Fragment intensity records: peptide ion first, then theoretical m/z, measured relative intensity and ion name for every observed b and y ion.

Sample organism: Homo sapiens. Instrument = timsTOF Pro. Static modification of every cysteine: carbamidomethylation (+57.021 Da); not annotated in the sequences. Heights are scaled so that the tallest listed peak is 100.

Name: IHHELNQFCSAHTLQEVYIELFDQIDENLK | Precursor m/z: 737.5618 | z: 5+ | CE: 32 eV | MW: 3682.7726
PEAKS
618.309=84(y5) 731.393=58(y6) 844.902=74(b14^2+) 859.452=100(y7)
974.479=34(y8) 1022.987=31(b17^2+) 1104.518=26(b18^2+) 1121.547=37(y9)
1161.060=44(b19^2+) 1363.674=49(y11)

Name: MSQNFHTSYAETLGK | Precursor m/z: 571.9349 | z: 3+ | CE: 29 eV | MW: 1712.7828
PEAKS
547.309=52(y5) 618.346=33(y6) 684.333=43(y12^2+) 745.309=63(b6)
781.409=75(y7) 784.346=49(b14^2+) 791.878=67(y14^2+) 868.441=100(y8)
969.489=71(y9) 1096.452=52(b9) 1106.548=25(y10)

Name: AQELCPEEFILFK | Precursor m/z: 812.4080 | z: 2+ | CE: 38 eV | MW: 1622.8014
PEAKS
294.181=66(y2) 442.230=100(b4) 828.356=67(b7) 1022.556=96(y8)
1182.586=59(y9) 1295.670=28(y10) 1477.703=26(b12)

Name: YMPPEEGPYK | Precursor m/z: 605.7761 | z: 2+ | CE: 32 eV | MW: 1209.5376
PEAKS
407.229=27(y3) 464.250=32(y4) 593.293=28(y5) 722.336=26(y6)
819.388=45(y7) 916.441=100(y8) 1047.482=26(y9) 1064.439=28(b9)

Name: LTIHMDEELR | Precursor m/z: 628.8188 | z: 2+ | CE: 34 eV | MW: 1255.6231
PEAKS
465.282=13(b4) 596.323=34(b5) 661.315=100(y5) 711.349=31(b6)
792.356=55(y6) 929.415=23(y7) 969.435=30(b8) 1042.499=11(y8)

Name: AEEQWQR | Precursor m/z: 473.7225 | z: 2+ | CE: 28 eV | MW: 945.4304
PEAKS
303.178=45(y2) 489.257=37(y3) 617.315=95(y4) 746.358=100(y5)
875.401=56(y6)

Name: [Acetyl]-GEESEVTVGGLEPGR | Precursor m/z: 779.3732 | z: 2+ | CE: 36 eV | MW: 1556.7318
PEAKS
329.193=29(y3) 458.236=33(y4) 628.341=44(y6) 685.363=93(y7)
784.431=47(y8) 885.479=100(y9) 984.547=41(y10) 987.427=42(b10)
1113.590=11(y11) 1200.622=31(y12)

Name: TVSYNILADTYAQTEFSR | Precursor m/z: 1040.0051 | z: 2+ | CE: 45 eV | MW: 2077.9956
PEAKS
409.219=61(y3) 538.262=46(y4) 565.262=72(b5) 639.310=74(y5)
678.346=62(b6) 767.368=44(y6) 791.430=72(b7) 838.405=54(y7)
977.494=100(b9) 1001.469=54(y8) 1102.516=34(y9) 1217.543=34(y10)
1288.580=8(y11) 1401.664=58(y12)